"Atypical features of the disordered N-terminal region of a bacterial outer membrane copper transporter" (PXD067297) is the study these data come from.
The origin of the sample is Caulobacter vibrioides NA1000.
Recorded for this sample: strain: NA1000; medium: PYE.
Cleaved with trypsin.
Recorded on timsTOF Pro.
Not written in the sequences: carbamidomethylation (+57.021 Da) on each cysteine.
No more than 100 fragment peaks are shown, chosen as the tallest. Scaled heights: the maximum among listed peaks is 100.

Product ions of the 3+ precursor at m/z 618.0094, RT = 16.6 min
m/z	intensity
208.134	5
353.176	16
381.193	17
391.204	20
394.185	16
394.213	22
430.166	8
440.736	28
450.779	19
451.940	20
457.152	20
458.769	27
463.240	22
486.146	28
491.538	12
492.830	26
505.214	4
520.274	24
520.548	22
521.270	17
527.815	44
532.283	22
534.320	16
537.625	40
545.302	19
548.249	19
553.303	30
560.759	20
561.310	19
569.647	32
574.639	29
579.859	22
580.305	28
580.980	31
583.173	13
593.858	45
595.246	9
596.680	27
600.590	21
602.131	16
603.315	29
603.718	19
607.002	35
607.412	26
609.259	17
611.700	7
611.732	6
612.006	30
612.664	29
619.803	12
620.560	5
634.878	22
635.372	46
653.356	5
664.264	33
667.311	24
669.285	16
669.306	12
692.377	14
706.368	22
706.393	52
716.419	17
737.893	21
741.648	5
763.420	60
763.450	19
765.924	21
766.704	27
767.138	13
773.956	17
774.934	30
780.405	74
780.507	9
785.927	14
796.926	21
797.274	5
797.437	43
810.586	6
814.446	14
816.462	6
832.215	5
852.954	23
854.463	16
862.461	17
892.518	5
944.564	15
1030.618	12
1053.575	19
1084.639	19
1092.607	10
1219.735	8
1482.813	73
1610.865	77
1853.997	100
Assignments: y6 = 520.274 | y7 +M[+15.9949] = 667.311 | y8 +L = 780.405 | y11^2 +PIV = 545.302 | y14^2 +GHK = 706.393 | y15 +A = 1482.813 | y16 +Q = 1610.865 | y16^3 = 537.625 | b7 = 763.420 | y7-CH4SO = 603.315 | y16-H2O^2 = 796.926 | y16-NH3^2 = 797.437 | b3-NH3 = 353.176 | b10-H2O^2 = 527.815 | precursor-CH4SO^3 = 596.680 | precursor-H2O^3 = 612.006 | int(QAGH) = 394.185
Candidate peptides: {"LQQAGHKPIVLM[+15.9949]GGGTTK": 0.90}
PTMs: oxidation on M12
Theoretical neutral mass: 1851.0037 Da
Precursor error: +1.5 ppm
Bonds covered: 7 of 17
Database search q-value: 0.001
Protein's organism: Caulobacter vibrioides